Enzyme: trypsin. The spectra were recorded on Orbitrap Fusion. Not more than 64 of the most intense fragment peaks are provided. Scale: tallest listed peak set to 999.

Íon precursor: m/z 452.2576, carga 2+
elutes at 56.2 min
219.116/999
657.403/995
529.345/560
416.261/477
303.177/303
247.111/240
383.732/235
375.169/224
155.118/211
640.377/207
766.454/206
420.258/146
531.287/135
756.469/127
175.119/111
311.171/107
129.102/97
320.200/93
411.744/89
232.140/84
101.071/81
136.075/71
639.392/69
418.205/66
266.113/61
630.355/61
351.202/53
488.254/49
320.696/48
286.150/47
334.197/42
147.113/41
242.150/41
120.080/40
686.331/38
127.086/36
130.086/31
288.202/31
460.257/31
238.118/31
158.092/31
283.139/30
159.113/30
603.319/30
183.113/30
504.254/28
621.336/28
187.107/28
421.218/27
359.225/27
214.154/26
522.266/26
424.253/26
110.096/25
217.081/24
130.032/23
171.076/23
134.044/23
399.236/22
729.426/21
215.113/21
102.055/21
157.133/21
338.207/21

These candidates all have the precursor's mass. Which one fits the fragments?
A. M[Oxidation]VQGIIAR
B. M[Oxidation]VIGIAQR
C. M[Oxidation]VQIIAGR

The peptide is M[Oxidation]VQIIAGR (C).

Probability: 99%
Fragment assignments:
m/z 175.119: y1
m/z 232.140: y2
m/z 303.177: y3
m/z 416.261: y4
m/z 529.345: y5
m/z 657.403: y6
m/z 756.469: y7
m/z 247.111: b2
m/z 375.169: b3
m/z 488.254: b4
m/z 158.092: y1-NH3
m/z 215.113: y2-NH3
m/z 286.150: y3-NH3
m/z 399.236: y4-NH3
m/z 640.377: y6-NH3
m/z 183.113: b2-CH4SO
m/z 311.171: b3-CH4SO
m/z 424.253: b4-CH4SO
m/z 219.116: a2
m/z 460.257: a4
m/z 420.258: precursor-CH4SO 2+
m/z 214.154: internal-QI-CO
m/z 242.150: internal-QI
m/z 101.071: imm. Q